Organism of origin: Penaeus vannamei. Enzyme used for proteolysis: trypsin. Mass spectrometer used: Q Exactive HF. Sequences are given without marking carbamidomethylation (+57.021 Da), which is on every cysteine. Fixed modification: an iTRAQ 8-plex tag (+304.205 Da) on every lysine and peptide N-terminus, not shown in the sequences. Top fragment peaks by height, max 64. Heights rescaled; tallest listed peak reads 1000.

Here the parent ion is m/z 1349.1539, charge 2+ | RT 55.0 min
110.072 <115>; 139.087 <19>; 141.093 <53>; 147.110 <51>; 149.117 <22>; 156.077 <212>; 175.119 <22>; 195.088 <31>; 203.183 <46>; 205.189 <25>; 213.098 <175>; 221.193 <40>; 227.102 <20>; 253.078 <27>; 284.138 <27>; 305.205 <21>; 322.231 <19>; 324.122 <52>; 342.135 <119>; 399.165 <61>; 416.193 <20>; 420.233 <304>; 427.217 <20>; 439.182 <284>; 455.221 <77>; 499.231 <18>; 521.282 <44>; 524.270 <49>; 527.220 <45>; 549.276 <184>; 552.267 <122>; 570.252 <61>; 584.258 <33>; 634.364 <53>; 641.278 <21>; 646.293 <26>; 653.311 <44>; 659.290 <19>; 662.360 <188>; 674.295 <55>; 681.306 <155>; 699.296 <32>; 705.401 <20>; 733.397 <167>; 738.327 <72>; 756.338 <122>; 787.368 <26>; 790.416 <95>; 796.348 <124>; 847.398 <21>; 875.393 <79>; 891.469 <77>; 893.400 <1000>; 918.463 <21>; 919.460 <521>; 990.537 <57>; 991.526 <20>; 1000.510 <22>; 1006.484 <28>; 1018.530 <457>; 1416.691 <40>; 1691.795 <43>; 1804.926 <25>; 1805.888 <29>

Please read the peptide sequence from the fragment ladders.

Given a precursor m/z of 1349.1539 and a charge of 2+, the neutral mass equals 2696.293 Da.

y ions in order from the C-terminus, measured from water plus a proton (19.018):
y1 156.077: +137.059 = H
y2 213.098: +57.021 = G
y3 342.135: +129.037 = E
y4 455.221: +113.086 = L/I
y5 570.252: +115.031 = D
y6 699.296: +129.044 = E
y7 796.348: +97.052 = P
y8 893.400: +97.052 = P
y9 1006.484: +113.084 = L/I
Mass difference, last y ion to MH+: 1690.82 = a gap (residues unknown)

Reading the b ions from the N-terminus, with a proton (1.007) as the start:
b1 420.233: +419.226 = D with the terminal +304.21
b2 549.276: +129.043 = E
b3 662.360: +113.084 = L/I
b4 733.397: +71.037 = A
b5 790.416: +57.019 = G
b6 919.460: +129.044 = E
b7 1018.530: +99.070 = V
b ion 1416.691: +398.161 = a gap (residues unknown)

The complement of y 1006.484 lies 275.13 from b 1416.691: maybe F + Q; order not shown

These singly charged ions give only part of the sequence: DELAGEV[398.161 Da][275.13 Da]LPPEDLEGH. Leu and Ile weigh the same, so both are written L.

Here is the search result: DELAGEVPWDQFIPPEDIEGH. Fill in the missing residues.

Gap 398.161 -> PWD (398.159)
Gap 275.13 -> QF (275.127)
Peptide mass: 2696.291 Da (calculated).

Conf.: 0.99
Peak identities: 110.072 is immonium H, 156.077 is y1, 195.088 is y2-H2O, 213.098 is y2, 227.102 is PE internal, 284.138 is PW internal, 324.122 is y3-H2O, 342.135 is y3, 399.165 is PWD internal, 420.233 is b1, 439.182 is PPED internal, 455.221 is y4, 521.282 is a2, 527.220 is PWDQ internal, 549.276 is b2, 552.267 is PPEDI internal, 570.252 is y5, 634.364 is a3, 641.278 is PEDIEG internal, 662.360 is b3, 681.306 is PPEDIE internal, 699.296 is y6, 705.401 is a4, 733.397 is b4, 787.368 is PWDQFI internal, 790.416 is b5, 796.348 is y7, 875.393 is y8-H2O, 891.469 is a6, 893.400 is y8, 919.460 is b6, 990.537 is a7, 1000.510 is b7-H2O, 1006.484 is y9, 1018.530 is b7, 1416.691 is b10, 1691.795 is b12, 1804.926 is b13